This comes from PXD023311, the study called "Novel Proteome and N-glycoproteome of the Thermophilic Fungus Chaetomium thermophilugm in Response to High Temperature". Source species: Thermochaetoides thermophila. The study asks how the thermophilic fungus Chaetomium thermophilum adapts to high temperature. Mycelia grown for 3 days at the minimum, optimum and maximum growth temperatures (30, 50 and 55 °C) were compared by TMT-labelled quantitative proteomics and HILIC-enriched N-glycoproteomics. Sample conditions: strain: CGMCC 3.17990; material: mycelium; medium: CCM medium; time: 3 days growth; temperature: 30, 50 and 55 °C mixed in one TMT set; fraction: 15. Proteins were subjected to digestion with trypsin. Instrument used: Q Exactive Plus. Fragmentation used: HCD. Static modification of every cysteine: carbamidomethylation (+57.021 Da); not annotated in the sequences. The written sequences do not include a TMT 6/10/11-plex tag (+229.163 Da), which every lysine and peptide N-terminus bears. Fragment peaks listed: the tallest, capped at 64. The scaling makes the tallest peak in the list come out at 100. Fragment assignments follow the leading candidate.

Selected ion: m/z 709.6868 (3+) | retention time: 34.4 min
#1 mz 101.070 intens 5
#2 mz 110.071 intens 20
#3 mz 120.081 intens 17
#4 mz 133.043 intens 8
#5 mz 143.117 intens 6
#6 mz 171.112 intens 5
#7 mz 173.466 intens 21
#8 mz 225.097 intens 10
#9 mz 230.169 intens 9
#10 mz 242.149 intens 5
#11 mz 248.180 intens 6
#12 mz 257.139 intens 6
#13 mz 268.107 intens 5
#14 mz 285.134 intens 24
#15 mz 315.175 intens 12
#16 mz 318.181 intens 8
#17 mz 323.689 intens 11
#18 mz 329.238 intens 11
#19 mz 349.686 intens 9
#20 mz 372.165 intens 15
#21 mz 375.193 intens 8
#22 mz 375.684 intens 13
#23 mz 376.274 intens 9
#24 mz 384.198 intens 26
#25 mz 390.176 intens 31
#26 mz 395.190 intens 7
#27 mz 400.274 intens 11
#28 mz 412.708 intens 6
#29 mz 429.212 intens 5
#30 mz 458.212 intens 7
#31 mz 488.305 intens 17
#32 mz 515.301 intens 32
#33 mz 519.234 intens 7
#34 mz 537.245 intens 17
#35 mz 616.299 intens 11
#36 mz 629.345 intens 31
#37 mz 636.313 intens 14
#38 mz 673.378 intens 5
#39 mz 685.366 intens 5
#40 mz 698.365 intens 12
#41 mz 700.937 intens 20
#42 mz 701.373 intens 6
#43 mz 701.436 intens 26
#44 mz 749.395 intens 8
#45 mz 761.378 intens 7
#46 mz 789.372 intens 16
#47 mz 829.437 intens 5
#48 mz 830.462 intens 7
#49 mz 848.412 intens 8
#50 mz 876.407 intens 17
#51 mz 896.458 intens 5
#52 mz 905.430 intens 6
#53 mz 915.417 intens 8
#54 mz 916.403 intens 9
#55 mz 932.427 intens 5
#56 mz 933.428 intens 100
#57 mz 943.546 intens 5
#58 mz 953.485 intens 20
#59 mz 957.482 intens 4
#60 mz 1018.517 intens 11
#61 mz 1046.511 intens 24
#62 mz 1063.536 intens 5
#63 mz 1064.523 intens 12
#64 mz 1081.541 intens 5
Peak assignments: y3+ 390.176; y4+ 537.245; y5+ 636.313; y6+ 749.395; y7+ 896.458; y8+ 953.485; y9+ 1081.541; b1+ 329.238; b2+ 400.274; b3+ 515.301; b4+ 629.345; b5+ 789.372; b6+ 876.407; b7+ 933.428; b8+ 1046.511; y3-H2O+ 372.165; y4-H2O+ 519.234; y9-H2O+ 1063.536; y9-NH3+ 1064.523; b7-H2O+ 915.417; b7-NH3+ 916.403; a5+ 761.378; a6+ 848.412; a7+ 905.430; a8+ 1018.517; int GL-CO 143.117; int GL 171.112; int HS 225.097; int LQ 242.149; int FH-CO 257.139; int FH 285.134; int GFL 318.181; imm. Q 101.070; imm. H 110.071; imm. F 120.081; imm. C(cam) 133.043; cleaved tag 230.169
Top candidate: VADNCSGLQGFLVFHSF (confidence 99%)
PTMs: only the fixed ones; Formula: C94[13C]4H144N23[15N]O27S; Theoretical neutral mass: 2126.0458 Da; Intensity explained: 67%; Bonds covered: 14 of 16; From protein: Tubulin alpha chain (CTHT_0015250, G0S1Y1); Protein positions: 125-141; Protein's organism: Chaetomium thermophilum; Termini: one end was not made by the enzyme; Order not shown by the fragments: H15-F17